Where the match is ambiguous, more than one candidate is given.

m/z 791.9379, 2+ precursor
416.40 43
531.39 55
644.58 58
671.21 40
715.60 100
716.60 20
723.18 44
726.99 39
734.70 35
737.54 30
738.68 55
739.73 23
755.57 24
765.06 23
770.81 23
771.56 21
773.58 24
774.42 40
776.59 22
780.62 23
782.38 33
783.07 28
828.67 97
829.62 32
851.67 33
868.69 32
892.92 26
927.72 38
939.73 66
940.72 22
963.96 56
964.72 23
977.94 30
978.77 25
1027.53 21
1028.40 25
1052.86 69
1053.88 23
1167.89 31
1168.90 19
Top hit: LGNEELVLAIDPATK
Probability correct: 90%
Formula: C70H119N17O24; Monoisotopic mass: 1581.8614 Da; Precursor mass error: -0.1 ppm; Matched intensity: 56%; Neutral mass: 1581.861 Da; Residues the ladder does not order: L1-L6, P12-K15
Matched peaks:
416.40 43 y4
531.39 55 y5
644.58 58 y6
671.21 40 ?
715.60 100 y7
716.60 20 y7+i
723.18 44 ?
726.99 39 ?
734.70 35 ?
737.54 30 b7-18
738.68 55 ?
739.73 23 ?
755.57 24 b7
765.06 23 ?
770.81 23 ?
771.56 21 ?
773.58 24 ?
774.42 40 ?
776.59 22 ?
780.62 23 ?
782.38 33 ?
783.07 28 prec-18(2+)
828.67 97 y8
829.62 32 y8+i
851.67 33 b8-17
868.69 32 b8
892.92 26 ?
927.72 38 y9
939.73 66 b9
940.72 22 b9+i
963.96 56 ?
964.72 23 ?
977.94 30 ?
978.77 25 ?
1027.53 21 ?
1028.40 25 ?
1052.86 69 b10
1053.88 23 b10+i
1167.89 31 b11
1168.90 19 b11+i

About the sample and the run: This sample is of Selaginella moellendorffii origin. The proteins had been digested by trypsin. Tandem mass spectra were obtained on Orbitrap Fusion Lumos. The fragment scans are low resolution (about ±0.5 m/z).